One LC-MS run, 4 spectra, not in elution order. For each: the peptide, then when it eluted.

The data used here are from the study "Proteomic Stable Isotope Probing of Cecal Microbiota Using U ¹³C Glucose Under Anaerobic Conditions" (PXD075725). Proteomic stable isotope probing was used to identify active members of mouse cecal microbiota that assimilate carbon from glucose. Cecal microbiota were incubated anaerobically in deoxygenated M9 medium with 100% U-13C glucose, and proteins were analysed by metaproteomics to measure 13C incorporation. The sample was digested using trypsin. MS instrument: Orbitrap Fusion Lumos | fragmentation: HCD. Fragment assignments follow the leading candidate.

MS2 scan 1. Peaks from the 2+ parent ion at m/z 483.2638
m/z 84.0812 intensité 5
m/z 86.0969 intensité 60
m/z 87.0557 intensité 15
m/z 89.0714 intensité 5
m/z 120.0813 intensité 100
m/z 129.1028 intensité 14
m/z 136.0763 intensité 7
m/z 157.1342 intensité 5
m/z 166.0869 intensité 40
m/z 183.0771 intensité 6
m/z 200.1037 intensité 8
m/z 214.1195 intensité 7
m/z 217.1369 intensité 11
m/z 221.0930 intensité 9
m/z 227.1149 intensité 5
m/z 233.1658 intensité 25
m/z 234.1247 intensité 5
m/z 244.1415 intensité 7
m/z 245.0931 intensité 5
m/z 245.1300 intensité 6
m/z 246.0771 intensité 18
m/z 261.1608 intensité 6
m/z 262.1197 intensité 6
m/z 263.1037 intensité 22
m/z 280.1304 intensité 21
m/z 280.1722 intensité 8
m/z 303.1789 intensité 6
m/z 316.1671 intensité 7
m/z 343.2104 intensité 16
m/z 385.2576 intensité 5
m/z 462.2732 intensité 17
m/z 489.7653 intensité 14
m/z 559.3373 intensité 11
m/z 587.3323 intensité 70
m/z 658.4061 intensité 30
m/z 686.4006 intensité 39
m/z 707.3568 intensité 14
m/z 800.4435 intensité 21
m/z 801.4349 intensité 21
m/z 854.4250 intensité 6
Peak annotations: 166.09 = y1, 280.13 = y2, 244.14 = b2, 343.21 = b3, 587.33 = b5, 686.40 = b6, 800.44 = b7, 262.12 = y2-H2O, 263.10 = y2-NH3, 227.11 = b2-NH3, 559.34 = a5, 658.41 = a6, 214.12 = int. VN, 245.13 = int. PF, 87.06 = immonium N, 120.08 = immonium F
Best hit: SRVPFVNF
Chance of being right: 0.99
Elution time: 52.3 minutes

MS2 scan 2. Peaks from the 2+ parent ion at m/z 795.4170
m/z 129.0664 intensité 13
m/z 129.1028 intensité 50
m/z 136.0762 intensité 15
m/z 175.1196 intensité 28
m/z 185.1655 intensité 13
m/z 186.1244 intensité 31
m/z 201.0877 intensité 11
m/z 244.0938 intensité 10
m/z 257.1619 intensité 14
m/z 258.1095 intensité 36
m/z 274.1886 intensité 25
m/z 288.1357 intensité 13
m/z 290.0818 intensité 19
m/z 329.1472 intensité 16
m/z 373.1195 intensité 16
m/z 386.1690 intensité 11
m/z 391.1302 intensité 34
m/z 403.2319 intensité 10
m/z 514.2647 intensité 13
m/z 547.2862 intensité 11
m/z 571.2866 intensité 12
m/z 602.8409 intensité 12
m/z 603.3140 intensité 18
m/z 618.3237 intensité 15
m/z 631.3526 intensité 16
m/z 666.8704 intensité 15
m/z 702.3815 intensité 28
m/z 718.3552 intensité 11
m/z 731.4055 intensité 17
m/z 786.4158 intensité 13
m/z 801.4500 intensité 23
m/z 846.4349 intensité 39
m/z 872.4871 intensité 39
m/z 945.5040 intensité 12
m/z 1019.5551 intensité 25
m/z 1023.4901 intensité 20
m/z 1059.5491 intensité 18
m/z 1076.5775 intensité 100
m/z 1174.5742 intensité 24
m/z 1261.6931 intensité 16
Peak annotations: 175.12 = y1, 274.19 = y2, 403.23 = y3, 603.31 = y5, 702.38 = y6, 801.45 = y7, 872.49 = y8, 1019.56 = y9, 1076.58 = y10, 602.84 = y11^2+, 1261.69 = y12, 631.35 = y12^2+, 666.87 = y13^2+, 129.07 = b2, 258.11 = b3, 329.15 = b4, 386.17 = b5, 514.26 = b6, 571.29 = b7, 718.36 = b8, 257.16 = y2-NH3, 1059.55 = y10-NH3, 786.42 = prec-H2O^2+, 186.12 = int. GK, 201.09 = int. EA
Best hit: AGEAGKGFAVVAEEVR
Chance of being right: 0.90
Elution time: 34.6 minutes

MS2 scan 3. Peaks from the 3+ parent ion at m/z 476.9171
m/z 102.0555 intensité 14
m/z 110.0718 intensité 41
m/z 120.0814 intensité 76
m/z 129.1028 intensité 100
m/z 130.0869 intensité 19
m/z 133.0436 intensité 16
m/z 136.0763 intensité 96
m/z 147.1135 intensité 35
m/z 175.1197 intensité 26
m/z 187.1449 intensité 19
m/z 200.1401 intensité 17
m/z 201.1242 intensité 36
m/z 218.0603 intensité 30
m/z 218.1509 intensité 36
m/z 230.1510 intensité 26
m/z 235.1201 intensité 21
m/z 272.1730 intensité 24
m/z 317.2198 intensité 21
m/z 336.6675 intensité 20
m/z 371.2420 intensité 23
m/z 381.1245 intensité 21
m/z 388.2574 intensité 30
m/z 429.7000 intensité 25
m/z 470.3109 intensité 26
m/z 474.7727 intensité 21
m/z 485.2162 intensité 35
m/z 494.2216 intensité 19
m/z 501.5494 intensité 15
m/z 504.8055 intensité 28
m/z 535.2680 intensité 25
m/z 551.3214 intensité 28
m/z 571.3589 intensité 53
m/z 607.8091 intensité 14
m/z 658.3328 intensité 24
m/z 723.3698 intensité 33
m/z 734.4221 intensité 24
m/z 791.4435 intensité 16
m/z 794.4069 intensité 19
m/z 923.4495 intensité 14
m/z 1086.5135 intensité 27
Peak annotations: 147.11 = y1, 218.15 = y2, 317.22 = y3, 388.26 = y4, 551.32 = y5, 723.37 = y7, 794.41 = y8, 923.45 = y9, 1086.51 = y10, 607.81 = y11^2+, 658.33 = y12^2+, 129.10 = y1-H2O, 130.09 = y1-NH3, 200.14 = y2-H2O, 201.12 = y2-NH3, 187.14 = a2, 102.06 = immonium E, 136.08 = immonium Y
Best hit: LTKYEAGDYAVAK
Chance of being right: 0.99
Elution time: 15.9 minutes

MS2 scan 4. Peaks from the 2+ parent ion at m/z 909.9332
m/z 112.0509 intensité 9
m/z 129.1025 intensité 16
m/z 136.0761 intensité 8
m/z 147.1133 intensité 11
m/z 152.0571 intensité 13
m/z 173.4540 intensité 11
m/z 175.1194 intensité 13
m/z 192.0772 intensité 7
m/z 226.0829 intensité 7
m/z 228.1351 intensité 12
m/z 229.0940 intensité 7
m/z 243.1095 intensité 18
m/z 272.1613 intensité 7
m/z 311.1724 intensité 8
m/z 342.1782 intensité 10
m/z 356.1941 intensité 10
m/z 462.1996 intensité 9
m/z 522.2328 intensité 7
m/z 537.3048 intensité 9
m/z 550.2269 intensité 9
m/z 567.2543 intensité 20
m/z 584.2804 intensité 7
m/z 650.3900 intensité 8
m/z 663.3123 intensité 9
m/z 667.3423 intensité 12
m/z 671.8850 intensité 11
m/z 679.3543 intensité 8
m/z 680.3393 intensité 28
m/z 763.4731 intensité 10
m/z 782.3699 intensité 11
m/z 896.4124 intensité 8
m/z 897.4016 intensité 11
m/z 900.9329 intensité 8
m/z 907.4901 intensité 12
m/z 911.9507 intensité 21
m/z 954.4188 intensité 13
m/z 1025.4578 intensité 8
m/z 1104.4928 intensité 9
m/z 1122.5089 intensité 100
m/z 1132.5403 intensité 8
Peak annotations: 147.11 = y1, 667.34 = y6, 782.37 = y7, 897.40 = y8, 954.42 = y9, 1025.46 = y10, 1122.51 = y11, 243.11 = b2, 356.19 = b3, 584.28 = b5, 129.10 = y1-H2O, 272.16 = y3-NH3, 1104.49 = y11-H2O, 226.08 = b2-NH3, 567.25 = b5-NH3, 679.35 = b6-H2O, 680.34 = b6-NH3, 900.93 = prec-H2O^2+, 228.14 = int. NI, 229.09 = int. NN, 342.18 = int. NIN, 136.08 = immonium Y
Best hit: QNINNLPAGN[+0.9840]DYSQAAK
Chance of being right: 0.95
Elution time: 25.9 minutes